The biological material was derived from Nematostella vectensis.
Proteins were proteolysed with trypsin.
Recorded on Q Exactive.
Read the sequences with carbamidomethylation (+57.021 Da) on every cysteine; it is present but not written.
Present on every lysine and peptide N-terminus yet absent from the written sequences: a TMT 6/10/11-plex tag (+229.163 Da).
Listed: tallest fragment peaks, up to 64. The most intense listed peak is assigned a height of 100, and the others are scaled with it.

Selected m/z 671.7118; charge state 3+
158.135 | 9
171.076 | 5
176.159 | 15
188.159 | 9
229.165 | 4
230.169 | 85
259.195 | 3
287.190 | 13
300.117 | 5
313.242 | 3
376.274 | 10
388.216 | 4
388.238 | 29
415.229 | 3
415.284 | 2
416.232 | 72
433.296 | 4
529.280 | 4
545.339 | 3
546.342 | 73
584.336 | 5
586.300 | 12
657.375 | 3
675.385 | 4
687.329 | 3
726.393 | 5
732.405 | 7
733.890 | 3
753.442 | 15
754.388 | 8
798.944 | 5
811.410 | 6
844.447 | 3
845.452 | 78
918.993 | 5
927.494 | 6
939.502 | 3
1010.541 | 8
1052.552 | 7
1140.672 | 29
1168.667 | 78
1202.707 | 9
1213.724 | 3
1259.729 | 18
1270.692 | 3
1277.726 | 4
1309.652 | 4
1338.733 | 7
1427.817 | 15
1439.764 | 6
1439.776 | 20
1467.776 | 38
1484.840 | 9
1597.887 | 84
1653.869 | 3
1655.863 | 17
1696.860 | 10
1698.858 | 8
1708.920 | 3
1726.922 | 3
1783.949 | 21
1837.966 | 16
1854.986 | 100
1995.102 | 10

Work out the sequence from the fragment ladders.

The precursor m/z of 671.7118 at charge 3+ translates to a neutral mass of 2012.114 Da.

y ladder as read from the C-terminus, with water plus a proton (19.018) as the base:
y1 376.274: +357.256 = K(+229.16)
y2 433.296: +57.022 = G
y3 546.342: +113.046 = P(+15.99)
y4 675.385: +129.043 = E
y5 732.405: +57.020 = G
y6 845.452: +113.047 = P(+15.99)
y7 1202.707: +357.255 = K(+229.16)
y8 1259.729: +57.022 = G
y10 1427.817: +168.088 = possibly A + P (order not shown)
y11 1484.840: +57.023 = G
y12 1597.887: +113.047 = P(+15.99)
y13 1726.922: +129.035 = E
From: last y ion; to: whole peptide (MH+); difference: 286.20 = G with the terminal +229.16

b series read N-terminus first; origin at a proton (1.007):
b1 287.190: +286.183 = G with the terminal +229.16
b2 416.232: +129.042 = E
b3 529.280: +113.048 = P(+15.99)
b4 586.300: +57.020 = G
b6 754.388: +168.088 = possibly A + P (order not shown)
b7 811.410: +57.022 = G
b8 1168.667: +357.257 = K(+229.16)
b(n) 1338.733: +170.066 = a gap of unknown composition
b(n) 1467.776: +129.043 = E
Difference between MH+ less water and the last b ion: 527.33 = a gap of unknown composition

Sequence with mass gaps: GEP[Oxidation]G<168.088>GKP[Oxidation]GEP[Oxidation]GK.

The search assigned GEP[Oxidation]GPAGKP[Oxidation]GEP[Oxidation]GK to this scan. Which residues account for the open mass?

168.088: PA, 168.090 by calculation
Whole peptide: calculated 2012.115 Da, measured 2012.114.

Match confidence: probable
Labelled peaks:
  376.274 y1
  433.296 y2
  546.342 y3
  675.385 y4
  732.405 y5
  845.452 y6
  1202.707 y7
  1259.729 y8
  1427.817 y10
  1484.840 y11
  1597.887 y12
  1726.922 y13
  287.190 b1
  416.232 b2
  529.280 b3
  586.300 b4
  754.388 b6
  811.410 b7
  1168.667 b8
  1338.733 b10
  1467.776 b11
  415.284 y2-H2O
  657.375 y4-H2O
  1708.920 y13-H2O
  259.195 a1
  388.238 a2
  726.393 a6
  1140.672 a8
  1439.776 a11
  171.076 internal-P[Oxidation]G
  300.117 internal-EP[Oxidation]G
  753.442 internal-P[Oxidation]GPAGK
  230.169 whole tag